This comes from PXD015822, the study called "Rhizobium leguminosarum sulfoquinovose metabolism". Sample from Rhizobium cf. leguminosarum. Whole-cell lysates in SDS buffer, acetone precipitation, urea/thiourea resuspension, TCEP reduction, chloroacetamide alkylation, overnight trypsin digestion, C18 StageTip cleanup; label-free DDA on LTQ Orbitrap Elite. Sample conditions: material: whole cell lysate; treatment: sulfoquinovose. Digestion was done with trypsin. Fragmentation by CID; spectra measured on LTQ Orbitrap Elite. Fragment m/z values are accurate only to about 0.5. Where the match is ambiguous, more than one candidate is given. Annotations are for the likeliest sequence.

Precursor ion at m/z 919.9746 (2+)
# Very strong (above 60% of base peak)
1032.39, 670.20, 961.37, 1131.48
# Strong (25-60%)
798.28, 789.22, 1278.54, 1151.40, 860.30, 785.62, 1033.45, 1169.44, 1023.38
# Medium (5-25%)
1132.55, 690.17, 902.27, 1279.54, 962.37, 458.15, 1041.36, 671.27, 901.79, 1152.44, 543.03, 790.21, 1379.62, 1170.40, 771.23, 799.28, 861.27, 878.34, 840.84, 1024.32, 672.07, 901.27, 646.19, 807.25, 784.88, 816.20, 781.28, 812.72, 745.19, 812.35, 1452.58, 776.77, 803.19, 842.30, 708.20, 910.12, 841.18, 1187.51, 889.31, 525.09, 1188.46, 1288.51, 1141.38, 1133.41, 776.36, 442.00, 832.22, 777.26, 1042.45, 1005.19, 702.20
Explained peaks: y4 (458.15), y6 (670.20), y7 (798.28), y8 (961.37), y9 (1032.39), y10 (1131.48), y11 (1278.54), y12 (1379.62), y14++ (812.35), y15++ (840.84), b7 (708.20), b8 (807.25), b9 (878.34), b10 (1041.36), b11 (1169.44), b14 (1452.58), y7-NH3 (781.28), b5-H2O (442.00), b6-H2O (543.03), b7-H2O (690.17), b8-H2O (789.22), b9-H2O (860.30), b10-H2O (1023.38), b11-H2O (1151.40), a11 (1141.38), y6 isotope (671.27), b8-H2O isotope (790.21), y7 isotope (799.28), b9-H2O isotope (861.27), y8 isotope (962.37), b10-H2O isotope (1024.32), y9 isotope (1033.45), b10 isotope (1042.45), y10 isotope (1132.55), b11 isotope (1170.40), y11 isotope (1279.54)
Peptide matches:
* GTGPFTFVAYQPDAVIR (firm, 99%)
Modified residues: none; Molecular formula: C86H127N21O24; Calculated monoisotopic mass: 1837.9363 Da; Share of listed intensity explained: 79%; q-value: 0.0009; Measured neutral mass: 1837.935 Da; Residues whose order the peaks leave open: G1-T2, P4-F5, P12-D13, V15-R17